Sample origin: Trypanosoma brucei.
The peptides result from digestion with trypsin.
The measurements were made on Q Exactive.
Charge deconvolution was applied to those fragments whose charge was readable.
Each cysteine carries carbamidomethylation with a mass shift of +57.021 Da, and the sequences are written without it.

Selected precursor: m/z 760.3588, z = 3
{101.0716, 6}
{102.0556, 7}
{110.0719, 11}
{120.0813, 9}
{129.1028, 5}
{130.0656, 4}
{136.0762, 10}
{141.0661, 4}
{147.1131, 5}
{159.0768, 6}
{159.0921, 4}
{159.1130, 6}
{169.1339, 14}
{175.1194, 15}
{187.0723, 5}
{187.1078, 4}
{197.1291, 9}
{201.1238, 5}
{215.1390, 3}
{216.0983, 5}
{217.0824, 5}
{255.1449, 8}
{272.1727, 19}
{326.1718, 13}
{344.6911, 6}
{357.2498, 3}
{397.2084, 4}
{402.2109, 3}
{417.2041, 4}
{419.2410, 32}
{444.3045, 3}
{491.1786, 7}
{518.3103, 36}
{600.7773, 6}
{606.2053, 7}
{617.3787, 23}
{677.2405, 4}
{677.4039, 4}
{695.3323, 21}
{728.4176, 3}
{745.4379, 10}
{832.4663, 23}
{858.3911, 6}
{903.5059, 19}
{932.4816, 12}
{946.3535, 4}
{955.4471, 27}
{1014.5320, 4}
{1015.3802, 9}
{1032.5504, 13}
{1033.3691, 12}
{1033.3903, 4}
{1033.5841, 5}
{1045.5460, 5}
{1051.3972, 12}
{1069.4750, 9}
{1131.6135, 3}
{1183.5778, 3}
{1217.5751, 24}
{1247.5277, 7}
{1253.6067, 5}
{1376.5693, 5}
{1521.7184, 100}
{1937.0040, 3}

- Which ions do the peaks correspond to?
  y1 +R = 175.1194, y2 +P = 272.1727, y3 +F = 419.2410, y4 +V = 518.3103, y5 +V = 617.3787, y6 +Q = 745.4379, y7 +S = 832.4663, y8 +A = 903.5059, y9 +E = 1032.5504, y10 +V = 1131.6135, b6 = 677.2405, b9 +WTS = 1051.3972, b11 +PV = 1247.5277, b12 +E = 1376.5693, y2-NH3 = 255.1449, y3-NH3 = 402.2109, y6-NH3 = 728.4176, y9-H2O = 1014.5320, b8-H2O = 946.3535, b9-H2O = 1033.3903, AS-H2O internal = 141.0661, AS internal = 159.0768, PV-CO internal = 169.1339, PV internal = 197.1291, SQ internal = 216.0983, PVE internal = 326.1718, PVEA internal = 397.2084, PDYD internal = 491.1786, PDYDD internal = 606.2053, imm Q = 101.0716, imm E = 102.0556, imm F = 120.0813, imm Y = 136.0762, imm W = 159.0921

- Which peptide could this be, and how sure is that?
  #1 APDYDDWTSPVEASQVVFPR (99%)

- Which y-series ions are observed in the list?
  y1, y2, y3, y4, y5, y6, y7, y8, y9 and y10.

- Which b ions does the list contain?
  b6, b9, b11 and b12.